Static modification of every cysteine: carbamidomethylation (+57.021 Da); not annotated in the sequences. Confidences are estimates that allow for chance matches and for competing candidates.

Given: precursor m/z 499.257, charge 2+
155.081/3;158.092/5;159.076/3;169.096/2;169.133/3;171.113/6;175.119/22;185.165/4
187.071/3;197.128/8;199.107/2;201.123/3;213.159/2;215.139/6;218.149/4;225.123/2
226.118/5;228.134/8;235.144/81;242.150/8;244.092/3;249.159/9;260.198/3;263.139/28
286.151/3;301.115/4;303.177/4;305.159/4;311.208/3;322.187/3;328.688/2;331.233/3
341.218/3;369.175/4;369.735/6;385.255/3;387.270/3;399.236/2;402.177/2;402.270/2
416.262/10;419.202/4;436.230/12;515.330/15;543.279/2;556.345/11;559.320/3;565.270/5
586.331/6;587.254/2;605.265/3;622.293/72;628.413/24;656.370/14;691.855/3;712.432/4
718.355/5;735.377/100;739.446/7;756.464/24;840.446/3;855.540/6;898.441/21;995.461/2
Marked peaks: y1 = 175.119, y2 = 322.187, y3 = 436.230, y4 = 565.270, y5 = 622.293, y6 = 735.377, y7 = 898.441, b2 = 263.139, y1-NH3 = 158.092, y2-NH3 = 305.159, y3-NH3 = 419.202, y5-NH3 = 605.265, y6-NH3 = 718.355, a2 = 235.144, internal-GE-CO = 159.076, internal-LG = 171.113, internal-GE = 187.071, internal-EN = 244.092, internal-GEN = 301.115
Candidate peptides:
1. VYLGENFR	0.99
Calculated monoisotopic mass: 996.5029 Da
Bonds covered: 7 of 7
Taxon: Ruegeria pomeroyi
Observed mass: 996.499 Da
Further peaks fit a co-eluting peptide: TPVKDIEGVGPALAK (3+, m/z 498.96): b2 = 199.107, y2 = 218.149, y3 = 331.233, y4 = 402.270, y6 = 556.345, y8 = 712.432, b8 = 840.446

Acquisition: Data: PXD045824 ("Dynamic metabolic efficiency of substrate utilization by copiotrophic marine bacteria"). Organisms in this study: Alteromonas macleodii and Ruegeria pomeroyi DSS-3. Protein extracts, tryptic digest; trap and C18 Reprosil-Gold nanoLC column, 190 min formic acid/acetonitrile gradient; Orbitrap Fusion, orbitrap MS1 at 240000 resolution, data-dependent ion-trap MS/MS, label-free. Experimental condition: strain: DSS-3; material: cells; medium: acetate. Proteins were proteolysed with trypsin. Instrument used: Orbitrap Fusion.